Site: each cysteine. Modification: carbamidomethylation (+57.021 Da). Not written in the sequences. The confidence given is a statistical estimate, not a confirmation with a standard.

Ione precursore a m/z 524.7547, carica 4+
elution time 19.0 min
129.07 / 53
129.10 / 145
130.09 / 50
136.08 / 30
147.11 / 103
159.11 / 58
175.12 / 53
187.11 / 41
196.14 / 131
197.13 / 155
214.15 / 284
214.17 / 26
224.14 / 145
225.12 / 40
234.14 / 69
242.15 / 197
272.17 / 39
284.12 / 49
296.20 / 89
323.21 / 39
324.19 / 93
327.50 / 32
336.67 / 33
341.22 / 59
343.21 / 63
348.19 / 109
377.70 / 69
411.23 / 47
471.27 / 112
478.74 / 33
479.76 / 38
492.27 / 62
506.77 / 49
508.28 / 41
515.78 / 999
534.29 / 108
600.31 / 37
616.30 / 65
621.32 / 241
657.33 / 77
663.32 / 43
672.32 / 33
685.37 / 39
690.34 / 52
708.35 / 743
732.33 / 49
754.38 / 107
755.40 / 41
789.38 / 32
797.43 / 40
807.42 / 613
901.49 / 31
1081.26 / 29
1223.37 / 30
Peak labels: 175.12 y1, 272.17 y2, 343.21 y3, 377.70 y7 2+, 471.27 y4, 478.74 b8 2+, 600.31 y5, 657.33 y6, 754.38 y7
Sequences that fit:
1. ERADNEKLEEQPGEQAPR 90%
PTMs: none; Chemical formula: C85H138N28O34; Error: -1.6 ppm; Bonds covered: 8 of 17; Protein: Hepatoma-derived growth factor-related protein 2 (Hdgfl2, Q3UMU9); Residues: 565-582; Observed mass: 2094.990 Da; Residues the ladder does not order: E1-L8, E9-Q11

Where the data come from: The study's record names Homo sapiens and Mus musculus. Sample conditions: strain: C57BL/6; material: cerebellum; genotype: Sacs knockout; extract: whole tissue lysate (8 M urea); method: Orbitrap Exploris 480. Digestion of the proteins employed trypsin. Fragmentation method: HCD.